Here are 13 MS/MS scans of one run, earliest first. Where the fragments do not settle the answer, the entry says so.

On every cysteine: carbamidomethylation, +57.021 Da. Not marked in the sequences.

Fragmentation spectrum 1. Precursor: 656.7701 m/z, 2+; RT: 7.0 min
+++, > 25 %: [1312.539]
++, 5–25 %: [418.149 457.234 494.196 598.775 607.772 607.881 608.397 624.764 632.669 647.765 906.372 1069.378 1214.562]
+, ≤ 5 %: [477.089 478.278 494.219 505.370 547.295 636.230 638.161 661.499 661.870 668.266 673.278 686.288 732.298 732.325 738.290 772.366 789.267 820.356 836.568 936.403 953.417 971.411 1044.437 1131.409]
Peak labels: no ion series assigned
Rank 1: none found

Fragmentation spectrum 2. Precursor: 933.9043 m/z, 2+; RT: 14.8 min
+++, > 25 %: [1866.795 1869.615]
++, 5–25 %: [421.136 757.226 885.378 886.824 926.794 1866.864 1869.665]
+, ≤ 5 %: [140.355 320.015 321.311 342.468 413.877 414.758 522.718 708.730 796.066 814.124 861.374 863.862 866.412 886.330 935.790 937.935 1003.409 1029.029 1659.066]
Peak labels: no ion series assigned
Rank 1: unassigned

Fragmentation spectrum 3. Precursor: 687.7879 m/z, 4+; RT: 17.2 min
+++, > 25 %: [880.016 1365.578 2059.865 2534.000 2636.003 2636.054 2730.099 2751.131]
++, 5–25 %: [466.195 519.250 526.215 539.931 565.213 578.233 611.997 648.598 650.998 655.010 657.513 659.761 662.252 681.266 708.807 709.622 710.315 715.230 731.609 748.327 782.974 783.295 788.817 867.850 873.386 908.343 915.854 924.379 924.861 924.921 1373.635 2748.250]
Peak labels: no ion series assigned
Rank 1: unknown

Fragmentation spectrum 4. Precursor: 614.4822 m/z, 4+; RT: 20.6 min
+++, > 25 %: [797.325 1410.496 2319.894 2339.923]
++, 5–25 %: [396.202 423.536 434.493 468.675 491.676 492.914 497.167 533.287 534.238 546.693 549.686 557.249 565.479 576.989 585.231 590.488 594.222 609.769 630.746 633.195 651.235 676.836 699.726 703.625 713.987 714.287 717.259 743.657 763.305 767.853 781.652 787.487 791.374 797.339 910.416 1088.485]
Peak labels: no ion series assigned
Rank 1: unassigned

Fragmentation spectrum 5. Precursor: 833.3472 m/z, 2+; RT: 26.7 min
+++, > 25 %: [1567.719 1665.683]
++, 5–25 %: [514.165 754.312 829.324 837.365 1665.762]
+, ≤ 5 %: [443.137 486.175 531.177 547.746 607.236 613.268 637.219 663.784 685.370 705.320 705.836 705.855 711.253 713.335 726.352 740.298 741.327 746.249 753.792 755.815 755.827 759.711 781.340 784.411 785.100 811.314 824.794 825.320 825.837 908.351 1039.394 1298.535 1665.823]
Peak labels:
p 1665.68
b8 829.32
y7 837.37
y13(2+) 754.31
b9-18 908.35
b8-18 811.31
y13-98(2+) 705.32
Rank 1: SAPAS(+79.97)PTHPGLMS(+79.97)PR, 0.45; alternatively SAPASPT(+79.97)HPGLMS(+79.97)PR, 0.15; alternatively anything else, 0.40
Positional isomers that this scan does not fully resolve.

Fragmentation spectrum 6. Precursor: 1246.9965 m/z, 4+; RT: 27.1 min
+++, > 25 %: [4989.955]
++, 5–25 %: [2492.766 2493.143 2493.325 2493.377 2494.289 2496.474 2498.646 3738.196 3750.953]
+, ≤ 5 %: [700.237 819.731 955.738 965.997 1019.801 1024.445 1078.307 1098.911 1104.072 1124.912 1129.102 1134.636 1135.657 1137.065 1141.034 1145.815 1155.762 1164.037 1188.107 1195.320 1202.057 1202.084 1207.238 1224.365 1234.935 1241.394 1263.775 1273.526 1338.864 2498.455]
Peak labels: no ion series assigned
Rank 1: no confident match

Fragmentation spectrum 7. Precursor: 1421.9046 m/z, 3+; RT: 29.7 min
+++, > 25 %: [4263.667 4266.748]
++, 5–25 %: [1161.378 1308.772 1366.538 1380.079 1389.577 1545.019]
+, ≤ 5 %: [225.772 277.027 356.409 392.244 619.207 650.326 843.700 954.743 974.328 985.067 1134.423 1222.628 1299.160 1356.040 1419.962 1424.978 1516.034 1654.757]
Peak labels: no ion series assigned
Rank 1: none found

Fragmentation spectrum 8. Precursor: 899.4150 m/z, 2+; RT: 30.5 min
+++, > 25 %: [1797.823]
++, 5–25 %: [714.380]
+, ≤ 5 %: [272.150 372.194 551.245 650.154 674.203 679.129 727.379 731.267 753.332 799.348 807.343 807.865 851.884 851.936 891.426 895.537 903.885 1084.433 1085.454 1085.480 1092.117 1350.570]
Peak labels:
p 1797.82
y6 714.38
b8 1084.43
y3-18 372.19
y12(2+) 807.34
Rank 1: ALHQLYY(+79.97)DPNIENK, 0.35; alternatively ALHQLY(+79.97)YDPNIENK, 0.25; alternatively anything else, 0.40
Positional isomers that this scan does not fully resolve.

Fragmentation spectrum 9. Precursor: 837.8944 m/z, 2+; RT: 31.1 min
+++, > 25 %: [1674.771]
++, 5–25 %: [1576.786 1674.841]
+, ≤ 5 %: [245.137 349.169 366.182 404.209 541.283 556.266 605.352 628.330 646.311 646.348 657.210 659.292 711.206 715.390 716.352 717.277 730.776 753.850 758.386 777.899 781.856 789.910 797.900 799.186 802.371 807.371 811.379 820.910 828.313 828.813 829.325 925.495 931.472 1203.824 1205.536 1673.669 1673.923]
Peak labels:
y6 646.35
b11-98 931.47
y9-98 925.50
y12(2+) 646.31
y16(2+) 802.37
b5-18 366.18
y3 349.17
y6-18 628.33
y15(2+) 753.85
Rank 1: APGASPGNPLS(+79.97)PSLSDK, 0.70; alternatively APGAS(+79.97)PGNPLSPSLSDK, 0.20
Positional isomers that this scan does not fully resolve.
Taxon: Homo sapiens

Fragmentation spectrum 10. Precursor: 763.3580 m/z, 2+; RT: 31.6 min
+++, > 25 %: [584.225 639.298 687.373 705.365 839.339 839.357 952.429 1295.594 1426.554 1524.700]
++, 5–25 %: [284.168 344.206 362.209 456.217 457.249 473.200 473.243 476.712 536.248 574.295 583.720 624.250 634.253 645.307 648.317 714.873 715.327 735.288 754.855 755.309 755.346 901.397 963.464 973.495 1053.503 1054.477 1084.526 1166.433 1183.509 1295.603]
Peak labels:
y10 1295.59
y10-18(2+) 639.30
b4 473.24
b3 344.21
y4 536.25
Rank 1: VMIEEEMKEEMK, 0.55; alternatively anything else, 0.45

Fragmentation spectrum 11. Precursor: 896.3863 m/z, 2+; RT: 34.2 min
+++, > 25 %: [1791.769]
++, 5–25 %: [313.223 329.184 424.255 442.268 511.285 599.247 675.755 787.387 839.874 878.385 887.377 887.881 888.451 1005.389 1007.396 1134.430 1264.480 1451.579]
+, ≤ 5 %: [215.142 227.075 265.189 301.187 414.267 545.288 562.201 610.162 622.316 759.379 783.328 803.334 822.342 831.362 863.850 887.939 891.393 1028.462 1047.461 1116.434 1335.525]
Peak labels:
p 1791.77
p-17(2+) 887.88
b5 442.27
b5-18 424.26
y13 1451.58
y5 599.25
y9 1005.39
y10 1134.43
b8 787.39
b6-18 511.29
y12(2+) 675.76
p-18(2+) 887.38
y7 803.33
y10-18 1116.43
b11-18 1028.46
Rank 1: GGLLTSEEDSGFSTS(+79.97)PK, 0.65; alternatively GGLLTSEEDSGFS(+79.97)TSPK, 0.15; alternatively GGLLTSEEDSGFST(+79.97)SPK, 0.10
Positional isomers that this scan does not fully resolve.
Taxon: Homo sapiens

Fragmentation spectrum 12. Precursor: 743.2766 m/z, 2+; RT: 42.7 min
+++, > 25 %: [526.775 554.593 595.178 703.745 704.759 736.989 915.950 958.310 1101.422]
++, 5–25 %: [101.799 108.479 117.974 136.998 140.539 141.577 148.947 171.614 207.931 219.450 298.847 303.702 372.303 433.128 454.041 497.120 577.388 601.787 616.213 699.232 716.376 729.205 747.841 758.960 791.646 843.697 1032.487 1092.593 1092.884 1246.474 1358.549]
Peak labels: no ion series assigned
Rank 1: unknown

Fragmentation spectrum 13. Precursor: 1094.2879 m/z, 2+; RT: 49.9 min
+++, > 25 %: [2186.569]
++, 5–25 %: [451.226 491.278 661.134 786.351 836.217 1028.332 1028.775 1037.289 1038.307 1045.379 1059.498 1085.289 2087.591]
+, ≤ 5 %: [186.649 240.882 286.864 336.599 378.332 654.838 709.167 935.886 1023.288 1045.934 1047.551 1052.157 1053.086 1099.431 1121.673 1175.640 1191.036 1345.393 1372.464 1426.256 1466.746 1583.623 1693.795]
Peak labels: no ion series assigned
Rank 1: none found

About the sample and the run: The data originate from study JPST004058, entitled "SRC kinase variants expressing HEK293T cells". This one is from Homo sapiens. Sample conditions: strain: HEK293T; material: cell lysate; extract: TiO2 phosphopeptide enrichment. Digested with trypsin.